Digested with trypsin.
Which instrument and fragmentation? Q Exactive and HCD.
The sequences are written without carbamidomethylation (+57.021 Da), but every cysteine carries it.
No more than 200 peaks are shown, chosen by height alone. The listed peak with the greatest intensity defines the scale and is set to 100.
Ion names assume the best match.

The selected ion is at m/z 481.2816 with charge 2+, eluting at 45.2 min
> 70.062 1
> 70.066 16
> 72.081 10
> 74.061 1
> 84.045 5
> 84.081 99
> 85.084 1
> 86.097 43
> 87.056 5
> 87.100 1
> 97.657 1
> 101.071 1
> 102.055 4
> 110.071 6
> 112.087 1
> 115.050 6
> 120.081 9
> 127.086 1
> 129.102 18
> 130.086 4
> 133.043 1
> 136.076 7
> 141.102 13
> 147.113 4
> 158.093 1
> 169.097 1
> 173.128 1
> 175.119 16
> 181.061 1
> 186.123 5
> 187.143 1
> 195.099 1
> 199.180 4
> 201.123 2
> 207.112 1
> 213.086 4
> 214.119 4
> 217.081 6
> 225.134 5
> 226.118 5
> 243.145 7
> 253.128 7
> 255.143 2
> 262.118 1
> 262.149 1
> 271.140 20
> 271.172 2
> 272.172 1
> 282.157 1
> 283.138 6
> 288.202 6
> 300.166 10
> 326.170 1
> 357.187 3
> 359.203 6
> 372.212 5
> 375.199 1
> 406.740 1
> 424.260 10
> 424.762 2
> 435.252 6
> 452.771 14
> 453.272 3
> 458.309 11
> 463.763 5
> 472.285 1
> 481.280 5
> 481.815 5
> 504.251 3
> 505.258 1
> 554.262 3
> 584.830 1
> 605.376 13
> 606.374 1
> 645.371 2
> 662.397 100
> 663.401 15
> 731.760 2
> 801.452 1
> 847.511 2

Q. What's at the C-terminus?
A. Arginine, R.

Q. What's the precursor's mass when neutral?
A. M = (m/z − 1.00728) × 2 = 960.549 Da.

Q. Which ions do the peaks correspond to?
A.
y1 +R: 175.119
y2 +L: 288.202
y4 +GL: 458.309
y5 +F: 605.376
y6 +G: 662.397
y7++ +K[+114.0429]: 452.771
b2 +GK[+114.0429]: 300.166
b3 +G: 357.187
b4 +F: 504.251
y1-NH3: 158.093
y6-NH3: 645.371
b2-H2O: 282.157
b2-NH3: 283.138
a2: 272.172
precursor++: 481.280
int(GFG): 262.118
int(GFGL): 375.199
L/I immonium: 86.097
R-NH3 immonium: 112.087
F immonium: 120.081
L/I immonium isotope: 87.100
y7++ isotope: 453.272
b4 isotope: 505.258
y5 isotope: 606.374
y6 isotope: 663.401

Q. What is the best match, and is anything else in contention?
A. GK[+114.0429]GFGLLR
Assignment confidence: 0.99

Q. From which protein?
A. Ubl carboxyl-terminal hydrolase 18 (Usp18, Q9WTV6), residues 2 to 9.

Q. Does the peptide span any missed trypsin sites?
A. No missed sites.

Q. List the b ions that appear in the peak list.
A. b2, b3 and b4.